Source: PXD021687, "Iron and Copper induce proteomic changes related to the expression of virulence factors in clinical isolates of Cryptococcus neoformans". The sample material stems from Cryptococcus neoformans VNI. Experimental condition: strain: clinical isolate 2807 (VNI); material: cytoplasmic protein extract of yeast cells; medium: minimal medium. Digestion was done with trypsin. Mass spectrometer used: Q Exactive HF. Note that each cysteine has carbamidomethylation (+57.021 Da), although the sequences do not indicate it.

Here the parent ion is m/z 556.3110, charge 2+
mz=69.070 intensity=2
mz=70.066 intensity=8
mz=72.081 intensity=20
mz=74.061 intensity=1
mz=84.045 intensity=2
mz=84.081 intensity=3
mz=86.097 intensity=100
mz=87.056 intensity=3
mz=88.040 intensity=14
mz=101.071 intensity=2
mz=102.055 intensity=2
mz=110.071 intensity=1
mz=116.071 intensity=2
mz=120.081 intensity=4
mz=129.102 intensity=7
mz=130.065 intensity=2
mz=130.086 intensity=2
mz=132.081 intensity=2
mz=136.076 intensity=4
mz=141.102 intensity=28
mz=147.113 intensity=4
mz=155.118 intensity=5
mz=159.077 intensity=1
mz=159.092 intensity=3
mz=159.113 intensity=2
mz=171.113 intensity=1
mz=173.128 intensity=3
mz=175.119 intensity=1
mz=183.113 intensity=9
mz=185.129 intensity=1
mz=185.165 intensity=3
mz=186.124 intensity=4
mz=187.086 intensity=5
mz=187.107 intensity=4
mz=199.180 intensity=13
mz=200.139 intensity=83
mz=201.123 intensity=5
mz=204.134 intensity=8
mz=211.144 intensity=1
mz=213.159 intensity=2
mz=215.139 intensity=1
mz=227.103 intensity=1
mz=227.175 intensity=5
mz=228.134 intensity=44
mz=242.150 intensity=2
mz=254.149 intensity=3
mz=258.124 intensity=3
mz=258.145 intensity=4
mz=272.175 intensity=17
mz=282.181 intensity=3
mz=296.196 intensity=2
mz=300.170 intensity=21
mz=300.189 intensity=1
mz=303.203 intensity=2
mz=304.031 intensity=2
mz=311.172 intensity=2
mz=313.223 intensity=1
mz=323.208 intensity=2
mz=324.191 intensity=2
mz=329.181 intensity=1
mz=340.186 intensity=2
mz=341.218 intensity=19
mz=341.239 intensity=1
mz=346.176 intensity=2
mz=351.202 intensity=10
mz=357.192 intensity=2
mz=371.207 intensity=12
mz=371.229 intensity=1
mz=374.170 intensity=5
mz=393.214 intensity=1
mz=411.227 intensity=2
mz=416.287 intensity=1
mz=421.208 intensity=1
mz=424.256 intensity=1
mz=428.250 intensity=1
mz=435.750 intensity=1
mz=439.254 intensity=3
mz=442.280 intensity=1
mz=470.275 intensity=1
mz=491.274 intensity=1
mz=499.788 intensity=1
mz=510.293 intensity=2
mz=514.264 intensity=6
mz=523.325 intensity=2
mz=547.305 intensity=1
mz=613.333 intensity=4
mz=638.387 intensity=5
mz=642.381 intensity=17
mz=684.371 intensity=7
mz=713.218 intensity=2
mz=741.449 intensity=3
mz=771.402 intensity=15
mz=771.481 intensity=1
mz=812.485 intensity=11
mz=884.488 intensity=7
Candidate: NLLSAVYFGK
Reliability: 0.99
Mods: none
Elemental formula: C53H82N12O14
Error: +0.1 ppm
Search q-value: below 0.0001
Source protein: F-actin-capping protein subunit beta (CNAG_03900, J9VP09)
Position in protein: 265-274
Observed mass: 1110.607 Da
Order taken from the database: N1-L2
Marked peaks: 72.081 is Imm-V, 84.081 is Imm-K-NH3, 86.097 is Imm-L/I, 87.056 is a1, 120.081 is Imm-F, 129.102 is y1-H2O, 130.086 is y1-NH3, 136.076 is Imm-Y, 147.113 is y1, 159.077 is int. SA, 171.113 is int. AV, 173.128 is int. LS-CO, 183.113 is int. LS-H2O, 186.124 is y2-H2O, 187.107 is y2-NH3, 199.180 is int. LL-CO, 200.139 is a2, 201.123 is int. LS, 204.134 is y2, 227.175 is int. LL, 228.134 is b2, 258.145 is int. SAV, 313.223 is a3, 323.208 is b3-H2O, 324.191 is b3-NH3, 341.218 is b3, 351.202 is y3, 371.229 is int. LSAV, 411.227 is b4-NH3, 421.208 is int. SAVY, 428.250 is b4, 514.264 is y4, 547.305 is parent-H2O++, 613.333 is y5, 684.371 is y6, 771.402 is y7, 884.488 is y8
Probably mixed in: IWAVPELVGK (2+), giving 300.170 is b2, 303.203 is y3, 371.207 is b3, 416.287 is y4, 470.275 is b4, 642.381 is y6, 741.449 is y7, 812.485 is y8